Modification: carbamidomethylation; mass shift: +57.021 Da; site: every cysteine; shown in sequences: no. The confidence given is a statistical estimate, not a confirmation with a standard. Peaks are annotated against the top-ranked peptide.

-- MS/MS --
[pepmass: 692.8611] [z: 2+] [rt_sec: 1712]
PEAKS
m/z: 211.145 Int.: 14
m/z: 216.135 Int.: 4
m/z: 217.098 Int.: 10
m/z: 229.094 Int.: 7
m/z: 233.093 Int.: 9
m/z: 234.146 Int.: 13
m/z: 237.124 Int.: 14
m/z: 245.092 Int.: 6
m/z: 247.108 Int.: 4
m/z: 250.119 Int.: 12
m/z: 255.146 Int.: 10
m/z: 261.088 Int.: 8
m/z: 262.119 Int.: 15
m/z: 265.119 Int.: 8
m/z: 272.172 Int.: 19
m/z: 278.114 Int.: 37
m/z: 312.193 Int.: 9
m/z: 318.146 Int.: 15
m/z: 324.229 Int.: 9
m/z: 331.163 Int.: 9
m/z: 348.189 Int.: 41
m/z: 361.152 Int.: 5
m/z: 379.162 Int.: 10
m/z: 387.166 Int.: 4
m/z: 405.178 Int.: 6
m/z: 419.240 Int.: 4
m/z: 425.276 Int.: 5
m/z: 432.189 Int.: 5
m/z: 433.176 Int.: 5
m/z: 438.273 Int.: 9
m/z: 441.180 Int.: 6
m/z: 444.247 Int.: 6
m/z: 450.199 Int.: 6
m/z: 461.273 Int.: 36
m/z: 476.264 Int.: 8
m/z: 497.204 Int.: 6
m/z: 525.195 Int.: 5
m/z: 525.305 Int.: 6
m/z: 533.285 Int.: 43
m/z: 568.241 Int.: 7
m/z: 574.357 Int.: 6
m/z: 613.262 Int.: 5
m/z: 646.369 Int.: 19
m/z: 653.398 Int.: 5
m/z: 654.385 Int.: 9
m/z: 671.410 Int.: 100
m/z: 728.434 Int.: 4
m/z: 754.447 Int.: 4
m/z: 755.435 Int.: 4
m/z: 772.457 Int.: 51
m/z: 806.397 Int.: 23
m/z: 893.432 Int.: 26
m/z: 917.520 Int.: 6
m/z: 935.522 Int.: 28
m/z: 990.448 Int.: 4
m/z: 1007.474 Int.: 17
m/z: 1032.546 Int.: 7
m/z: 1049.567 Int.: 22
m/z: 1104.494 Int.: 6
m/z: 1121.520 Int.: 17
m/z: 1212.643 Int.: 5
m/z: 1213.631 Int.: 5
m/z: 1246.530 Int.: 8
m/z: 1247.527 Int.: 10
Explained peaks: 234.15 y(2) +SK; 348.19 y(3) +N; 461.27 y(4) +I; 574.36 y(5) +I; 671.41 y(6) +P; 772.46 y(7) +T; 935.52 y(8) +Y; 1049.57 y(9) +N; 450.20 b(4); 613.26 b(5) +Y; 216.14 y(2)-H2O; 331.16 y(3)-NH3; 444.25 y(4)-NH3; 653.40 y(6)-H2O; 654.39 y(6)-NH3; 754.45 y(7)-H2O; 755.44 y(7)-NH3; 917.52 y(8)-H2O; 1032.55 y(9)-NH3; 318.15 b(3)-H2O; 432.19 b(4)-H2O; 433.18 b(4)-NH3; 211.15 int(PI); 237.12 int(TY-CO); 247.11 int(TY-H2O); 250.12 int(YN-CO); 265.12 int(TY); 278.11 int(YN); 312.19 int(TPI); 324.23 int(PII); 361.15 int(TYN-H2O); 379.16 int(TYN); 425.28 int(TPII); 438.27 int(PIIN); 441.18 int(YNY); 525.31 int(PIINS)
Peptide candidates:
* ATYNYTPIINSK | 0.99
Precursor error: +3.0 ppm
Share of listed intensity explained: 63%
Backbone bonds with an ion: 8 of 11
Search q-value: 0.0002
Observed mass: 1383.708 Da
Order not fixed by the main ion series: A1-Y3, S11-K12
Probably co-isolated: FNNNSCLGGFPR, charge 2, m/z 691.82; its peaks: 262.12 b(2); 272.17 y(2); 419.24 y(3); 476.26 y(4); 533.29 y(5); 646.37 y(6); 806.40 y(7); 893.43 y(8); 1007.47 y(9); 1121.52 y(10)

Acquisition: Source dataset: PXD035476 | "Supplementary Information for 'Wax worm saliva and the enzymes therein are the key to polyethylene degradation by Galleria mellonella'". The material is from Galleria mellonella. Sample conditions: material: saliva; time: larva; medium: beeswax. enzyme=trypsin. The instrument used was Q Exactive HF.